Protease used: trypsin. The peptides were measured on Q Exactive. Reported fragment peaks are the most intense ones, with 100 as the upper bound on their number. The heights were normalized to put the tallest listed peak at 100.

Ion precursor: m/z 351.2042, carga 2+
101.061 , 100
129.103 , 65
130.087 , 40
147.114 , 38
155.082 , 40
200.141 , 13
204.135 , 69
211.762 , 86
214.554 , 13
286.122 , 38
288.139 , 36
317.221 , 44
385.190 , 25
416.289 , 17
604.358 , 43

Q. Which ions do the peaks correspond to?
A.
* 129.103 = y1-H2O
* 130.087 = y1-NH3
* 147.114 = y1
* 155.082 = b2
* 204.135 = y2
* 286.122 = b3
* 288.139 = int GMV
* 317.221 = y3
* 385.190 = b4
* 416.289 = y4
* 604.358 = y6

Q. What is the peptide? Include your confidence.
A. PGMVIGK
Est. probability: 0.99